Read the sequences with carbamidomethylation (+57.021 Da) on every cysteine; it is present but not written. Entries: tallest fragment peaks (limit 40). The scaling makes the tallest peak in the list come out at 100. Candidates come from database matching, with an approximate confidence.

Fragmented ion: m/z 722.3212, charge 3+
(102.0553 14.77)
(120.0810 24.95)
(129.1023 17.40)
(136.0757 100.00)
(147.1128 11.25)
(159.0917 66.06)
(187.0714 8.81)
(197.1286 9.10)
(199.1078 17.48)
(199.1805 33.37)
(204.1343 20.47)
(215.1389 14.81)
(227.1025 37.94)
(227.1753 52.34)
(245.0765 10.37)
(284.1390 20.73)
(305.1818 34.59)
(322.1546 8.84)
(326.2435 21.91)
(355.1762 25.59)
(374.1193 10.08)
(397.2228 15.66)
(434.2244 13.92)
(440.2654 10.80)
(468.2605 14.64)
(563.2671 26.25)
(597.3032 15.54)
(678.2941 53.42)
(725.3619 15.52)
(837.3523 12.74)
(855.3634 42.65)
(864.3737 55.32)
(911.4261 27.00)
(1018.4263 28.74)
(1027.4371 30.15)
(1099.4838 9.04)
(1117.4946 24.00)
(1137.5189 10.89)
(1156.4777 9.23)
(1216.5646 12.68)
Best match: APWIEQEGPEYWDEETGK as its M+1 isotope
ID confidence: 0.90
Mods: none
Share of listed intensity explained: 70%
Measured neutral mass: 2163.942 Da (M+1 peak)
Identified fragments:
ion	m/z
immonium Y	136.0757
immonium W	159.0917
y7	864.3737
y6	678.2941
internal PE	227.1025
y3	305.1818
y8	1027.4371
b8	911.4261
y5	563.2671
b3	355.1762
internal PW	284.1390
y2	204.1343
internal PE-CO	199.1078
y1-H2O	129.1023
internal PWI	397.2228
b5	597.3032
b6	725.3619
immonium E	102.0553
b4	468.2605
y4	434.2244
y1	147.1128
b10	1137.5189
a4	440.2654
internal DE	245.0765
internal DEE	374.1193
y9	1156.4777
internal EG	187.0714

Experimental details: Material from Homo sapiens was analysed. Conditions of this sample: material: T lymphocyte nuclei; silac mix: resting vs IL-2 stimulated 5 min. These are HCD spectra.